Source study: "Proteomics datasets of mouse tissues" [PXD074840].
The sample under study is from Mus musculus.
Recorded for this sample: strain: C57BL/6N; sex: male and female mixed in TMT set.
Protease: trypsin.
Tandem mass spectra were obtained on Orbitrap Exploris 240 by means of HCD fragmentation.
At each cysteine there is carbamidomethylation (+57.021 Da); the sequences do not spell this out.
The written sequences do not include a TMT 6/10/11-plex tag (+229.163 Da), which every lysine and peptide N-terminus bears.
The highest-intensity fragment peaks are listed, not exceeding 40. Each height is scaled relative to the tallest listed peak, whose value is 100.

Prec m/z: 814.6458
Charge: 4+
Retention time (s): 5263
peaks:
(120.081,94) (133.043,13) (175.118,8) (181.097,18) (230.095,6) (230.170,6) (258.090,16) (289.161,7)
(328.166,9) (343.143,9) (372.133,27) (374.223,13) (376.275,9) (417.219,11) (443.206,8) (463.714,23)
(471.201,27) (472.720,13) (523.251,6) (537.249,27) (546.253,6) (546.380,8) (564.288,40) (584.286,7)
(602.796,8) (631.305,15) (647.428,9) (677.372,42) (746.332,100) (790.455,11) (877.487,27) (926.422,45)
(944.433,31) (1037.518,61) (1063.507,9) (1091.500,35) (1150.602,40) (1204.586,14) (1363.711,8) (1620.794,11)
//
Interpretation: GSPCDPTFILSCAPCNVICSIIFQNR (prob. 99%)
Chemical formula: C137[13C]4H224N37[15N]O42S4 | Theoretical neutral mass: 3254.5548 Da | Matched intensity: 78% | Cleavages seen: 17 of 25 | Precursor neutral mass: 3254.554 Da | Order not fixed by the main ion series: G1-S2, P3-C4, P6-T7, L10-A13, P14-C15, N16-V17
Fragment matches: 175.118 -> y_1 +R, 289.161 -> y_2 +N, 417.219 -> y_3 +Q, 564.288 -> y_4 +F, 677.372 -> y_5 +I, 790.455 -> y_6 +I, 877.487 -> y_7 +S, 1037.518 -> y_8 +C, 1150.602 -> y_9 +I, 1363.711 -> y_11 +NV, 1620.794 -> y_13 +PC, 374.223 -> b_2 +GS, 631.305 -> b_4 +PC, 746.332 -> b_5 +D, 944.433 -> b_7 +PT, 1091.500 -> b_8 +F, 1204.586 -> b_9 +I, 1063.507 -> a_8, 230.095 -> internal PC-CO, 258.090 -> internal PC, 372.133 -> internal PCN, 471.201 -> internal PCNV, 584.286 -> internal PCNVI, 120.081 -> F immonium, 133.043 -> C(cam) immonium, 230.170 -> intact tag